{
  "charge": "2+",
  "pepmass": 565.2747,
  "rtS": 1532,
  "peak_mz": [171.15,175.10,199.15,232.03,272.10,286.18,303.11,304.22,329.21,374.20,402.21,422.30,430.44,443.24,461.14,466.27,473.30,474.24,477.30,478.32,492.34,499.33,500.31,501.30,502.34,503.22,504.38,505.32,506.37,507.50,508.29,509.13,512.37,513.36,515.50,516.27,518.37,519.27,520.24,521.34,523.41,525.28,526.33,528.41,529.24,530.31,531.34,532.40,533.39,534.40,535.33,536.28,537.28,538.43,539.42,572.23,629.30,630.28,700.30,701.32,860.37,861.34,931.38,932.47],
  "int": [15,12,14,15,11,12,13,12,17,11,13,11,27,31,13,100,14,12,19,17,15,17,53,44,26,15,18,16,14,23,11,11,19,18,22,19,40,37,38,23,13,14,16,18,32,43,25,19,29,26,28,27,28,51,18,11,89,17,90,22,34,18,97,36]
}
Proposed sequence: VVAC(cam)AGENGPR
Probability: 99%
PTMs: carbamidomethylation on C4; Calculated mass: 1128.5346 Da; Cleavages seen: 9 of 10; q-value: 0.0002; Protein: Proteasome subunit beta (TCDM_14288, V5C017); Residues: 44-54; Taxon: Trypanosoma cruzi
Fragment annotation:
| m/z | ion |
|---|---|
| 171.15 | a2 |
| 175.10 | y1 |
| 199.15 | b2 |
| 272.10 | y2 |
| 329.21 | y3 |
| 402.21 | a4 |
| 443.24 | y4 |
| 466.27 | y9++ |
| 473.30 | a5 |
| 572.23 | y5 |
| 629.30 | y6 |
| 630.28 | y6 M+1 |
| 700.30 | y7 |
| 701.32 | y7 M+1 |
| 860.37 | y8 |
| 861.34 | y8 M+1 |
| 931.38 | y9 |
| 932.47 | y9 M+1 |

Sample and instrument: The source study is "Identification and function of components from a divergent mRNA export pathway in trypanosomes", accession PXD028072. The sample was taken from Trypanosoma cruzi Dm28c. Sample details: strain: Dm28c; genotype: wild type. The enzyme used for digestion was trypsin. MS/MS acquired on LTQ Orbitrap XL ETD. MS2 resolution: low (0.5 m/z tolerance).